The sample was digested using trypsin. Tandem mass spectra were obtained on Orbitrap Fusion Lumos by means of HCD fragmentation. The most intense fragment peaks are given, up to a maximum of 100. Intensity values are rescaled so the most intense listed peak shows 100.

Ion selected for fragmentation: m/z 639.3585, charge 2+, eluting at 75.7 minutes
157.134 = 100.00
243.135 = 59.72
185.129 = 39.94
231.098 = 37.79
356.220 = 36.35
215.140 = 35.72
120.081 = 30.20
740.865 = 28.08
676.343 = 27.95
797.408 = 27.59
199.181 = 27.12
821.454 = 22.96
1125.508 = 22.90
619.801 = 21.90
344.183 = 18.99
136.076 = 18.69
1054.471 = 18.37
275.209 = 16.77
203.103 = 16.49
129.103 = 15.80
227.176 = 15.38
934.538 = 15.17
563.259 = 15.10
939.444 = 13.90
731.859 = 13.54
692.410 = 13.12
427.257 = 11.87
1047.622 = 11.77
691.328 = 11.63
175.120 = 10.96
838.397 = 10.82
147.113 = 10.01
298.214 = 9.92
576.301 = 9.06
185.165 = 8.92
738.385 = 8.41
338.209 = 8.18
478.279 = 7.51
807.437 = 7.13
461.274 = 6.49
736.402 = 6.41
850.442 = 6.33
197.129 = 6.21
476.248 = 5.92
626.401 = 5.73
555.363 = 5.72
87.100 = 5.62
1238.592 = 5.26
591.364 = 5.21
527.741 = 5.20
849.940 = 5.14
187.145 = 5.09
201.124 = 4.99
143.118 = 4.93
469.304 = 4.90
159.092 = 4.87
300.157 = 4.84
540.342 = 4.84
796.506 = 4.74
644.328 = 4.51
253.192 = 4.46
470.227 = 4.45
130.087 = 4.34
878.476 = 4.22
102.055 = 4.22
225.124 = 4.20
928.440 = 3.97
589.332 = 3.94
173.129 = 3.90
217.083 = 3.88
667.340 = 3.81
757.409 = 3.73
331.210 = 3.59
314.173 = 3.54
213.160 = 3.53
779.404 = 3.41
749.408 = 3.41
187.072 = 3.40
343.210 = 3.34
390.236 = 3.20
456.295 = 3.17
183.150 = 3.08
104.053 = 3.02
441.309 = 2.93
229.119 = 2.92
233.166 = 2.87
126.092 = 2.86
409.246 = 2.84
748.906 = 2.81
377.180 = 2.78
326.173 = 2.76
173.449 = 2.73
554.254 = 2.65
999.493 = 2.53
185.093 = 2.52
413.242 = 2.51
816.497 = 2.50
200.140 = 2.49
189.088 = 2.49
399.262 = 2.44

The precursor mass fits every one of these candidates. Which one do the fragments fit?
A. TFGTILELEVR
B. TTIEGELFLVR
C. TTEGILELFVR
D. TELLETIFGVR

Choice D, TELLETIFGVR.

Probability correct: 99%
Explained peaks: 102.06 -> imm(E) | 120.08 -> imm(F) | 175.12 -> y1 | 203.10 -> a2 | 231.10 -> b2 | 326.17 -> b3-H2O | 331.21 -> y3 | 344.18 -> b3 | 478.28 -> y4 | 591.36 -> y5 | 692.41 -> y6 | 821.45 -> y7 | 934.54 -> y8 | 1047.62 -> y9